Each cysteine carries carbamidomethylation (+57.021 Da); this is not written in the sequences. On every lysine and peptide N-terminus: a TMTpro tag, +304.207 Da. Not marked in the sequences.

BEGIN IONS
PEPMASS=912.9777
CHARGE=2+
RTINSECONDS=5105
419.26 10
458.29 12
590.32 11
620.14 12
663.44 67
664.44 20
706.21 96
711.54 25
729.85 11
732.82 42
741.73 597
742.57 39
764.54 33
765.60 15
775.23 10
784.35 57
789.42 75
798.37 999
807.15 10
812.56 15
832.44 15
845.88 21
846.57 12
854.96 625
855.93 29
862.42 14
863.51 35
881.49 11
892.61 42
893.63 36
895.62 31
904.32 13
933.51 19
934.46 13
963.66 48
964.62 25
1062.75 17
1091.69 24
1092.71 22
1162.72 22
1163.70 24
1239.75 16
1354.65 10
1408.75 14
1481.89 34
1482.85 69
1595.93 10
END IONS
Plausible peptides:
#1 NMITGAAQM(ox)DGAILV	strong
Formula: C71[13C]7H134N18[15N]2O25S2 | Calculated monoisotopic mass: 1823.9446 Da | Mass error: -2.1 ppm | Species: Streptomyces venezuelae | Neutral mass: 1823.941 Da | Peptide ends: one end was not made by the enzyme
Fragment ions:
1162.72 y12
663.44 b3
764.54 b4
892.61 b6
963.66 b7
1091.69 b8
706.21 b11++
1481.89 b12
664.44 b3 isotope
765.60 b4 isotope
964.62 b7 isotope

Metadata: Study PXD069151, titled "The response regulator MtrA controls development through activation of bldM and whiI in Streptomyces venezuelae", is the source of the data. The material is from Streptomyces venezuelae. The sample: strain: NRRL B-65442; material: mycelium from agar colonies; time: 5 days; mixed channels: wild type and mtrA deletion, each on MYM agar and R2YE agar; genome: NZ_CP018074.1. Digest: trypsin. How were the spectra acquired? On Orbitrap Eclipse, using CID. The fragment scans are low resolution (about ±0.5 m/z).